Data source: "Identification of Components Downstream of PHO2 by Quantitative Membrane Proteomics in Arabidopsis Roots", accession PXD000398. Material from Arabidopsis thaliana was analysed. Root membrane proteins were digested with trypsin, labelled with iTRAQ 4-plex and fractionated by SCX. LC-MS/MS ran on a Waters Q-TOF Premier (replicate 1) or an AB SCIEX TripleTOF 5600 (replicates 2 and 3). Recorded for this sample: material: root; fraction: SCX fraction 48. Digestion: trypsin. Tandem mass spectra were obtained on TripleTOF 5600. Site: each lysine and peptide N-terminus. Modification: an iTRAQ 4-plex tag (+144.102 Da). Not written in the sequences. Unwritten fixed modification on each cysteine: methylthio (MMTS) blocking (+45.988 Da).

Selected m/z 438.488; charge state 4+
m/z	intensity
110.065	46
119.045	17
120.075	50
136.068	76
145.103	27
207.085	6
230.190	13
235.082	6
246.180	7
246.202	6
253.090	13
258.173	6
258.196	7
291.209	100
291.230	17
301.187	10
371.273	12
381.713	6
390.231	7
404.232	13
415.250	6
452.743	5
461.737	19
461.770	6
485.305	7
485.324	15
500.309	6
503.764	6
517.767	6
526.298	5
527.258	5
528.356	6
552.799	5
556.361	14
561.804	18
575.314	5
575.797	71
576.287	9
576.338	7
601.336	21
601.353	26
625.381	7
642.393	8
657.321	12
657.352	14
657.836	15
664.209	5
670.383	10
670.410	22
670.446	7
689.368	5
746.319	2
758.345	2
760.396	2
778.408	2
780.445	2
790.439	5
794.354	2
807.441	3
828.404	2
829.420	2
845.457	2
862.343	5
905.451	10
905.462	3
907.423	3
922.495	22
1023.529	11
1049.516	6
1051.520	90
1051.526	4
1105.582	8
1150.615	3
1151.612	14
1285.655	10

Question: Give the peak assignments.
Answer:
mz,ion
575.797,b9++
601.353,y3
670.410,b5
922.495,b7
485.324,b3
556.361,b4
657.352,b10++
404.232,b6++
371.273,b2
258.196,b1
517.767,b8-NH3++
790.439,b6-NH3
452.743,b7-H2O++
1051.526,b8
1150.615,b9
905.462,b7-NH3

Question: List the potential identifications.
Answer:
#1 LLNANHDEVYFK	very strong, 99%

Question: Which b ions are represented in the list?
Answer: b1, b2, b3, b4, b5, b6, b7, b8, b9 and b10.